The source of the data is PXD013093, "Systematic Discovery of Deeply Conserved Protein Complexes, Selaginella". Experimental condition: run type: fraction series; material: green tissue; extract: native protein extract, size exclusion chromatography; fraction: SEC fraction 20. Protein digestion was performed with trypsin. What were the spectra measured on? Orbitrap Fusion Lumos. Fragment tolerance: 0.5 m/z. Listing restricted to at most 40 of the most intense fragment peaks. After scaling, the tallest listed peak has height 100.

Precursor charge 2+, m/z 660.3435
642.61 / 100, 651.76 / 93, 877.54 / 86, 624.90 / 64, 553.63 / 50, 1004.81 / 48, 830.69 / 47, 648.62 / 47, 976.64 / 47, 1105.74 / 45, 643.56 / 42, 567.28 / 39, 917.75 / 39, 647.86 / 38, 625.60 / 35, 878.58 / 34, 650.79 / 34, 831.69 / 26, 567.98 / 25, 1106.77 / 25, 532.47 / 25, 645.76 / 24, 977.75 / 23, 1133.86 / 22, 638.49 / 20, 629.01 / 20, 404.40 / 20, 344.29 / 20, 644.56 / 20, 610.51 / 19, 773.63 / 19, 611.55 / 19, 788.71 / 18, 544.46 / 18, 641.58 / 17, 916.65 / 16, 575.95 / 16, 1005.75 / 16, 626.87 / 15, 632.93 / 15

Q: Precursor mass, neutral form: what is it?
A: That works out to 1318.672 Da: (m/z − 1.00728) × 2.

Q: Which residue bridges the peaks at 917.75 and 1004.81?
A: The residue mass of serine (S) is 87.03, which matches the gap of 87.06.

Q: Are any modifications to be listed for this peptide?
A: None.

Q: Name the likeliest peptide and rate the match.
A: SVESSGLQQGSIK 99%

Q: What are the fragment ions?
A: 651.76 p-H2O++ | 1004.81 y10 | 830.69 y8 | 917.75 y9 | 831.69 y8 M+1 | 532.47 y5 | 1133.86 y11 | 404.40 y4 | 773.63 y7 | 788.71 b8 | 916.65 b9 | 1005.75 y10 M+1

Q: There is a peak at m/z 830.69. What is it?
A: The ion y8 accounts for m/z 830.69: the last 8 residues (GLQQGSIK), charge 1+.

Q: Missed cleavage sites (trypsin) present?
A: Count: 0.

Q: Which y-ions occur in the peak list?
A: y4, y5, y7, y8, y9, y10 and y11.